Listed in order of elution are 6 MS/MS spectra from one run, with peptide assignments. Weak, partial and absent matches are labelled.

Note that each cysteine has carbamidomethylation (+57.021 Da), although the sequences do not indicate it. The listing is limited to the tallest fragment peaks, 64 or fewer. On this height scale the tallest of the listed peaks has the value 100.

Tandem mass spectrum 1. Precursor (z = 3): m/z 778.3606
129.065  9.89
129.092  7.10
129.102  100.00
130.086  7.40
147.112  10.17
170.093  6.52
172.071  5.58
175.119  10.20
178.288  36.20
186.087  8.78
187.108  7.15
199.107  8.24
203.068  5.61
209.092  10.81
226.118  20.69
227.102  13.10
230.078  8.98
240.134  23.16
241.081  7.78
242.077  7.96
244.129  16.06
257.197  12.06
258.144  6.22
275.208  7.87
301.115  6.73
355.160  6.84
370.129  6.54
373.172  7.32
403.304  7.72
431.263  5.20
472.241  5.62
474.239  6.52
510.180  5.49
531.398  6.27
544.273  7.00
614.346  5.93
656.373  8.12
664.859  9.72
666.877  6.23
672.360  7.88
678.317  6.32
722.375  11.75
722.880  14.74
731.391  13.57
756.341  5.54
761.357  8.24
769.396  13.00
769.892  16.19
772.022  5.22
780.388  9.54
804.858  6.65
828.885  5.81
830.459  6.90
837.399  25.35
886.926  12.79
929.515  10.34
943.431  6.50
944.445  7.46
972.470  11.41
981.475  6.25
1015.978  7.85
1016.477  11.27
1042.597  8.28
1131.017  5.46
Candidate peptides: {"AGGDSGNVDDDCERVKGPAGNLK at M+2": "95%"}
Calculated monoisotopic mass: 2330.0557 Da
Matched intensity: 44%
Protein match: Ubiquitin carboxyl-terminal hydrolase 47 (Usp47, Q8BY87)
Protein positions: 845-867
Observed mass: 2332.060 Da (M+2 peak)
Ions assigned: b2 129.07 | y1-H2O 129.10 | y1-NH3 130.09 | y1 147.11 | b3 186.09 | internal GPA 226.12 | internal GGD 230.08 | b4 301.12 | b5-H2O 370.13 | y4 431.26 | y7 656.37 | y12^2+ 664.86 | y13^2+ 722.38 | y13^2+ iso1 722.88 | p-NH3^3+ 772.02 | y15-NH3^2+ 828.89 | y15^2+ 837.40 | y16^2+ 886.93 | y18^2+ 972.47 | y19^2+ 1015.98 | y19^2+ iso1 1016.48

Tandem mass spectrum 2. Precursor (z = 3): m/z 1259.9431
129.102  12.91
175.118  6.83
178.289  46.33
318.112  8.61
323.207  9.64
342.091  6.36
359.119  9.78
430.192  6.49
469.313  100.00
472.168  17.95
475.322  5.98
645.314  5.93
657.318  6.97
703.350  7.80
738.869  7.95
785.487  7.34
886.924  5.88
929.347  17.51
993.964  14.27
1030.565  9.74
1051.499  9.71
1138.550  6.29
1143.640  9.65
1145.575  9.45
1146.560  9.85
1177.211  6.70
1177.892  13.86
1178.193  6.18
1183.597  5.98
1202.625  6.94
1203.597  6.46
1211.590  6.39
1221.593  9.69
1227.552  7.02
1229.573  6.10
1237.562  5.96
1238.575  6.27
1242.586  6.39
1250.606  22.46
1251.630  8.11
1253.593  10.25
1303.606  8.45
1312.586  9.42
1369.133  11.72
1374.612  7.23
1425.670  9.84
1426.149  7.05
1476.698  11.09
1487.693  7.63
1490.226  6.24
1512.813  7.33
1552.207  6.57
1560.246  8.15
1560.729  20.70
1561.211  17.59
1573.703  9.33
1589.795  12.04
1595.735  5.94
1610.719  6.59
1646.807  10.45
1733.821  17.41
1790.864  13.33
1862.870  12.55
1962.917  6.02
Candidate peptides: {"DMAAFNERPIIFALSNPTSKAECSAEQCYKVTK at M+1": "90%"}
Calculated monoisotopic mass: 3775.8008 Da
Matched intensity: 19%
Protein match: NADP-dependent malic enzyme (Me1, P06801)
Protein positions: 393-425
Observed mass: 3776.807 Da (M+1 peak)
Ions assigned: y1-H2O 129.10 | b3 318.11 | y4 475.32 | b12^2+ 703.35 | b13^2+ 738.87 | y17^2+ 993.96 | b22^2+ 1202.63 | p-H2O^3+ 1253.59 | b26^2+ 1426.15 | b27^2+ 1490.23 | b28-H2O^2+ 1561.21 | y13 1573.70 | b14 1589.80 | b16 1790.86

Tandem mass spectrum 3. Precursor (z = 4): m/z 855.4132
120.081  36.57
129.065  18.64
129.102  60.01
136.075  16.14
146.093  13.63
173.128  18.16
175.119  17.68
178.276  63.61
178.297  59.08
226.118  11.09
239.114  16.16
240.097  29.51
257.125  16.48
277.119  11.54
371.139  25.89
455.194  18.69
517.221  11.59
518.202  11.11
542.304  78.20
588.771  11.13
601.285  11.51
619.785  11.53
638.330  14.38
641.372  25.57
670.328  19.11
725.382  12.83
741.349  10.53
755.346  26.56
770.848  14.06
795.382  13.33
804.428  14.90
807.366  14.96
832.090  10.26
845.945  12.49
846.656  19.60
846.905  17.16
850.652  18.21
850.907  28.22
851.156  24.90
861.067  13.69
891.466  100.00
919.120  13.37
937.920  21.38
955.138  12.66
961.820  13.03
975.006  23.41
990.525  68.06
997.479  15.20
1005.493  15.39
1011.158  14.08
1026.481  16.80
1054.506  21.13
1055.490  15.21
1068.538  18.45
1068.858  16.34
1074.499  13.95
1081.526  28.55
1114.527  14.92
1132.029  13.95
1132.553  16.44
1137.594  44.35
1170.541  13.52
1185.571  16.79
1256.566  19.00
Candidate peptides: {"QQMFEFDTKTPAKEEDAFHFVSYVPVNGR at M+1": "90%"}
Calculated monoisotopic mass: 3416.6136 Da
Matched intensity: 51%
Protein match: Ubiquitin carboxyl-terminal hydrolase isozyme L5 (Uchl5, Q9WUP7)
Protein positions: 146-174
Observed mass: 3417.624 Da (M+1 peak)
Ions assigned: Imm-F 120.08 | Imm-Y 136.08 | y1 175.12 | b2-H2O 239.11 | b2-NH3 240.10 | b2 257.13 | internal FE 277.12 | b3-NH3 371.14 | b4-H2O 517.22 | b4-NH3 518.20 | y5 542.30 | b10-H2O^2+ 619.79 | y6 641.37 | y14-H2O^2+ 795.38 | y7 804.43 | p-H2O^4+ 850.65 | p-NH3^4+ 850.91 | p-NH3^4+ iso1 851.16 | y8 891.47 | y25^3+ 961.82 | y9 990.53 | y17^2+ 997.48 | y27^3+ 1054.51 | y19^2+ 1081.53 | b19-H2O^2+ 1132.03 | y10 1137.59 | b10 1256.57

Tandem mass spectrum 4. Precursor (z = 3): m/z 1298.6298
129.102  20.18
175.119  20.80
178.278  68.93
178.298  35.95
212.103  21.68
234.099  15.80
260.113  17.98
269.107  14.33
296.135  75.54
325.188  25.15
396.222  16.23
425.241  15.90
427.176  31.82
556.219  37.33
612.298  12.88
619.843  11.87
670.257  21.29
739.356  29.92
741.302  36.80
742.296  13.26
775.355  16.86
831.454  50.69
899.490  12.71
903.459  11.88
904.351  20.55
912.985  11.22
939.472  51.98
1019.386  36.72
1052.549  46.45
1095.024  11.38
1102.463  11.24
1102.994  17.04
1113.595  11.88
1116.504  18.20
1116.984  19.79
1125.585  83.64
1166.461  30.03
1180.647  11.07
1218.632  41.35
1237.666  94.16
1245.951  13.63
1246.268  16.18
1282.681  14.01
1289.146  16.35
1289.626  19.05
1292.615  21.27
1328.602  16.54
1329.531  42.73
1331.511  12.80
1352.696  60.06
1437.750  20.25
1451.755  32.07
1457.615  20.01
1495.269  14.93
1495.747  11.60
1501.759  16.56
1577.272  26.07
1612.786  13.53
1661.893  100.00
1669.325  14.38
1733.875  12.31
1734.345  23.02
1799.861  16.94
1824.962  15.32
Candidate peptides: {"GTHMENAYDFYKPNLASEYPLVDGKLSIQCYLR at M+1": "99%"}
Calculated monoisotopic mass: 3891.8600 Da
Matched intensity: 67%
Protein match: Hydroxymethylglutaryl-CoA synthase, mitochondrial (Hmgcs2, P54869)
Protein positions: 232-264
Observed mass: 3892.868 Da (M+1 peak)
Ions assigned: y1 175.12 | internal PN 212.10 | internal HM 269.11 | b3 296.14 | internal PNL 325.19 | internal PNLA 396.22 | internal PLVD 425.24 | b4 427.18 | b5 556.22 | internal PNLASE 612.30 | b6 670.26 | y5 739.36 | b7 741.30 | y14^2+ 831.45 | b8 904.35 | y15^2+ 912.99 | y7 939.47 | b9 1019.39 | y8 1052.55 | b19^2+ 1116.50 | b10 1166.46 | y9 1180.65 | y21^2+ 1218.63 | y10 1237.67 | y22^2+ 1282.68 | p-NH3^3+ 1292.62 | b23^2+ 1328.60 | b11 1329.53 | y11 1352.70 | y24^2+ 1437.75 | y12 1451.76 | b12 1457.62 | y25^2+ 1495.27 | y14 1661.89 | y28^2+ 1669.33 | y29^2+ 1733.88 | y15 1824.96

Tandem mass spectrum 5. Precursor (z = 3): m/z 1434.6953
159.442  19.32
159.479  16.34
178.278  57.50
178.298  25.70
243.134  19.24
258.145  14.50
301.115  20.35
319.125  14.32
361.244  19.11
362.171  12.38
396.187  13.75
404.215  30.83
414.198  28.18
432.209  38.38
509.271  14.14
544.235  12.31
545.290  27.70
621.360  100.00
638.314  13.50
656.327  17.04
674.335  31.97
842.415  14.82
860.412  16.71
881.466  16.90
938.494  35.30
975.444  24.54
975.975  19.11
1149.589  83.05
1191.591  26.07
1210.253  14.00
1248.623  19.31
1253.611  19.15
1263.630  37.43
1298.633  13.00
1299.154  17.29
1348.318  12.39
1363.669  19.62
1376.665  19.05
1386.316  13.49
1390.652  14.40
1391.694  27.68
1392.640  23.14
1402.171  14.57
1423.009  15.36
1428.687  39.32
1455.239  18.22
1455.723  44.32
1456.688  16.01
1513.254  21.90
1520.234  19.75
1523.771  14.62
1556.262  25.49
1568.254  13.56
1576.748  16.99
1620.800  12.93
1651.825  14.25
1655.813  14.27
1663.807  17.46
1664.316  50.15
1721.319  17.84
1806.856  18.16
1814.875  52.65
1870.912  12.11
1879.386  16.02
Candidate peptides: {"SSSGLLEWDSKSDALETLGFLN(deam)HYQMKNPNGPYPYTLK": "65%", "SSSGLLEWDSKSDALETLGFLNHYQ(deam)MKNPNGPYPYTLK": "15%"}
Same sequence; the site is what is uncertain.
Protein match: Heterogeneous nuclear ribonucleoprotein L (Hnrnpl, Q8R081)
Protein positions: 539-576
Observed mass: 4301.064 Da
Ions assigned (best match): internal LE 243.13 | internal SGL 258.15 | b4-H2O 301.12 | b4 319.13 | y3 361.24 | internal PYT 362.17 | a5 404.22 | b5-H2O 414.20 | b5 432.21 | b6 545.29 | y5 621.36 | b7-H2O 656.33 | b7 674.34 | b8-H2O 842.42 | b8 860.41 | y7 881.47 | y8 938.49 | b9 975.44 | y16^2+ 975.98 | y10 1149.59 | y21^2+ 1248.62 | y11 1263.63 | y22^2+ 1299.15 | y23^2+ 1363.67 | y36^3+ 1376.67 | b25^2+ 1390.65 | b13 1392.64 | p-H2O^3+ 1428.69 | y25^2+ 1455.72 | y26^2+ 1513.25 | b27^2+ 1520.23 | b28-H2O^2+ 1568.25 | b15 1576.75 | y28^2+ 1620.80 | y29-NH3^2+ 1655.81 | y29^2+ 1664.32 | b17 1806.86 | y31^2+ 1814.88 | y32-NH3^2+ 1870.91 | y32^2+ 1879.39

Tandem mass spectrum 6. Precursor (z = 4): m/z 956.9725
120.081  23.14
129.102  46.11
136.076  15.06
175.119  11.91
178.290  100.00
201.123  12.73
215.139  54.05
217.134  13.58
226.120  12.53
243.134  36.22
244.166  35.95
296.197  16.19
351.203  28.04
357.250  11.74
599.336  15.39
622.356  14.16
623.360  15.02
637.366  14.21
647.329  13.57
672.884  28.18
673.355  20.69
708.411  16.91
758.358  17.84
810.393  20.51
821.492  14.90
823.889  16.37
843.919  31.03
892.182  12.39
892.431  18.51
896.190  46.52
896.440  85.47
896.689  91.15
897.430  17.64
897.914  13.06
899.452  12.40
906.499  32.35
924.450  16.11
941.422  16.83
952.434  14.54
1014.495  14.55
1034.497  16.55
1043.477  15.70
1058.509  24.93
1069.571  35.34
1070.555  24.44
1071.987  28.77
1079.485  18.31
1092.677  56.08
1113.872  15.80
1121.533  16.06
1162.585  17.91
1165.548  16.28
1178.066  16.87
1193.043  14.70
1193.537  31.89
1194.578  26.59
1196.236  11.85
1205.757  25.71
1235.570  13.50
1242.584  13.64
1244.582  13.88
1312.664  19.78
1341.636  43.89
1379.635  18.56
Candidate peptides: {"LEPFCTQRPYTVHQMFYEALDKYGNLSALGFK at M+1": "60%"}
Observed mass: 3823.861 Da (M+1 peak)
Ions assigned: Imm-F 120.08 | y1-H2O 129.10 | Imm-Y 136.08 | a2 215.14 | b2 243.13 | y3 351.20 | y11^2+ 599.34 | y6 622.36 | y6 iso1 623.36 | y30^4+ 896.19 | y30^4+ iso1 896.44 | y30^4+ iso2 896.69 | y9 906.50 | b8-H2O 1014.50 | y10 1069.57 | y30^3+ 1194.58

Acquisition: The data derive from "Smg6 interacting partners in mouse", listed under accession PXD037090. The sample is from Mus musculus. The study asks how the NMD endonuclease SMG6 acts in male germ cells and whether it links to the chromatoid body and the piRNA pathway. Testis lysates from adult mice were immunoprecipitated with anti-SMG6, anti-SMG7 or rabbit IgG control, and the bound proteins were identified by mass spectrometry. Conditions of this sample: material: chromatoid body from testis; genotype: Smg6 germ-cell conditional knockout (Ngn3-Cre); extract: DDX4 immunoprecipitation (chromatoid body isolation). The enzyme used for digestion was trypsin. Acquisition: HCD on LTQ Orbitrap Elite.